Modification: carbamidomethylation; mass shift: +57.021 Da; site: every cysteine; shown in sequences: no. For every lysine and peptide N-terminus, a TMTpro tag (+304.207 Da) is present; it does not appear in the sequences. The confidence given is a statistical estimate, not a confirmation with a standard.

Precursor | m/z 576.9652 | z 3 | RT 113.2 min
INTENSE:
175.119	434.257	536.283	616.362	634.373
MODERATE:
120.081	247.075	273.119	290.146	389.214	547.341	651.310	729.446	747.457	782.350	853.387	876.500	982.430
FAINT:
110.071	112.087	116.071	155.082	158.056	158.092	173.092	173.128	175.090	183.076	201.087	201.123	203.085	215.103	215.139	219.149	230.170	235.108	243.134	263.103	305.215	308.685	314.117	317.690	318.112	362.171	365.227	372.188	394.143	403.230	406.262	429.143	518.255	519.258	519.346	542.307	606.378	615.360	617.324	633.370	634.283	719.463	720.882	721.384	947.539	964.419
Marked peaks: 175.119 = y_1, 290.146 = y_2, 389.214 = y_3, 536.283 = y_4, 651.310 = y_5, 782.350 = y_6, 853.387 = y_7, 982.430 = y_8, 434.257 = b_1, 547.341 = b_2, 634.373 = b_3, 747.457 = b_4, 876.500 = b_5, 947.539 = b_6, 158.092 = y_1-NH3, 273.119 = y_2-NH3, 372.188 = y_3-NH3, 519.258 = y_4-NH3, 634.283 = y_5-NH3, 964.419 = y_8-H2O, 616.362 = b_3-H2O, 729.446 = b_4-H2O, 406.262 = a_1, 519.346 = a_2, 606.378 = a_3, 719.463 = a_4, 173.092 = EA-CO internal, 173.128 = IS-CO internal, 175.090 = AM-CO internal, 183.076 = EA-H2O internal, 201.087 = EA internal, 201.123 = IS internal, 203.085 = AM internal, 215.103 = VD internal, 215.139 = IE-CO internal, 235.108 = DF-CO internal, 243.134 = IE internal, 247.075 = MD internal, 263.103 = DF internal, 318.112 = AMD internal, 362.171 = DFV internal, 394.143 = MDF internal, 112.087 = imm. R-NH3, 120.081 = imm. F, 305.215 = intact tag
Match: EISIEAMDFVDR
ID confidence: near certain, 99%
Modifications: only the fixed ones | Formula: C69[13C]7H122N16[15N]2O25S | Mass error: +0.7 ppm | Matched intensity: 91% | Bond coverage: 11 of 11 | From protein: Titin (TTN, Q8WZ42) | Taxon: Homo sapiens | Measured neutral mass: 1727.874 Da | Residues whose order the peaks leave open: none

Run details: In terms of species, the sample is from Homo sapiens. The proteins were cleaved with trypsin. The spectra come from Orbitrap Exploris 480, and fragmentation was by HCD.